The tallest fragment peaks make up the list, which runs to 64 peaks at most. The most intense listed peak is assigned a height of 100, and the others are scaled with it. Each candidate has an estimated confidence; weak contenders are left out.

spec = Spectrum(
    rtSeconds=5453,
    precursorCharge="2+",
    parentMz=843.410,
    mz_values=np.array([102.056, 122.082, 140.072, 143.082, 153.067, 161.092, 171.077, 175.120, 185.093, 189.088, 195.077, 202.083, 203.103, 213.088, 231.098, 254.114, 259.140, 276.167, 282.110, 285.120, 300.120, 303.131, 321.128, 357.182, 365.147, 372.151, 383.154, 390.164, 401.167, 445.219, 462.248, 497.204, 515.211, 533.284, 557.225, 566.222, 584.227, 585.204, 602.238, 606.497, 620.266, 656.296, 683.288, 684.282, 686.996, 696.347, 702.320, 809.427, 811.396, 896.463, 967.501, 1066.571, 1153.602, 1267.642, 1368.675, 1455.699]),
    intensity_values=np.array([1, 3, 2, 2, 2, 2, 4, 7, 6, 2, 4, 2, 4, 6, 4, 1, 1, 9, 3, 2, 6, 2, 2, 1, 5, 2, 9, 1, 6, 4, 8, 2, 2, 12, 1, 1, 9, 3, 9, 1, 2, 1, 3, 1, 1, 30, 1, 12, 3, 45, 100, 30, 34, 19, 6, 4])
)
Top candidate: ETSTNSVASIYAWTR
Assignment confidence: 99%
Mods: none
Chemical formula: C73H112N20O26
Calculated mass: 1684.8057 Da
Bonds covered: 12 of 14
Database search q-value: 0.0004
Protein match: Isocitrate dehydrogenase [NADP] (GSPATT00005218001, A0BPK2)
Location: 335-349
Organism: Paramecium tetraurelia
Residues whose order the peaks leave open: E1-T2, S3-T4
Marked peaks: y8 967.501 | y7 896.463 | y10 1153.602 | y5 696.347 | y9 1066.571 | y11 1267.642 | y4 533.284 | y6 809.427 | b6-H2O 602.238 | y2 276.167 | y3 462.248 | y1 175.120 | b2-H2O 213.088 | b3-H2O 300.120 | b4-H2O 401.167 | b2 231.098 | int. TS-H2O 171.077 | a2 203.103 | y3-NH3 445.219 | b5-H2O 515.211 | int. STN-H2O 285.120 | int. STN 303.131 | int. TS 189.088 | int. NS 202.083 | int. TS-CO 161.092 | int. STNS 390.164 | a1 102.056 | y2-NH3 259.140

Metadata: This sample is of Paramecium tetraurelia origin. The sample: material: whole-cell extract; time: beginning of sexual cycle (meiosis); medium: WGP medium, then starved; extract: anti-FLAG immunoprecipitate. The proteins were cleaved with trypsin. The mass spectrometer used for acquisition was Q Exactive.